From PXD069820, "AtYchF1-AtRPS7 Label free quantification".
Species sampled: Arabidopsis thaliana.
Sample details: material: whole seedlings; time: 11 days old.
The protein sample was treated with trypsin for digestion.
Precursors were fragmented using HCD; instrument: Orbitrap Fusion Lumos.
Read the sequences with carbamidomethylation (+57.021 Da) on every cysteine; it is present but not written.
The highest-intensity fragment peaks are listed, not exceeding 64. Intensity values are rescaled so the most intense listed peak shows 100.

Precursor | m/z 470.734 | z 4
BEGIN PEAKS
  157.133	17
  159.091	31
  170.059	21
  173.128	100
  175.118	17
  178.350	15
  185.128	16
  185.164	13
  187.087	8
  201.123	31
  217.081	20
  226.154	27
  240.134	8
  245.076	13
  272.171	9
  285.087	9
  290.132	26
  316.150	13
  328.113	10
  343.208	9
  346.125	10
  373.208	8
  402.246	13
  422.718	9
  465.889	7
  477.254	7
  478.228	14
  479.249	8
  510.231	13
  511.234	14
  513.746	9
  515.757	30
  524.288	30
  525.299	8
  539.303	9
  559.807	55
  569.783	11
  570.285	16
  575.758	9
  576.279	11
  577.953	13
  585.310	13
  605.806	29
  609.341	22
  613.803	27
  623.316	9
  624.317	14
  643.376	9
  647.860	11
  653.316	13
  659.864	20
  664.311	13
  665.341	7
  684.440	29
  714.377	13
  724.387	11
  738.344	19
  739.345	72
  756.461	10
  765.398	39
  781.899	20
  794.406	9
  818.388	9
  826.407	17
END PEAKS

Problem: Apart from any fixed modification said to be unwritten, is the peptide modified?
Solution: Modifications to report: none.

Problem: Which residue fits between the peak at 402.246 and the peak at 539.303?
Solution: A gap of 137.057 fits histidine (H), residue mass 137.059.

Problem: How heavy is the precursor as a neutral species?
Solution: From (m/z − 1.00728) × 4 we get 1878.907 Da.

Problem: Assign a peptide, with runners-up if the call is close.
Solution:
* MWDETVAGPKPEHGLGR - 99%

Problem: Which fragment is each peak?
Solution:
mz,ion
559.807,y11++
765.398,y7+
159.091,immonium W
524.288,y10++
290.132,a2+
609.341,y12++
781.899,y15++
659.864,y13++
175.118,y1+
402.246,y4+
724.387,y14++
328.113,int(DET-H2O)
346.125,int(DET)
539.303,y5+

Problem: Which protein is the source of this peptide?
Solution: Dormancy-associated protein homolog 1 (DRMH1, P93017), residues 1 to 17 (other genes whose proteins hold it: 1).

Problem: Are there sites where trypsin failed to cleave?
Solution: No missed sites.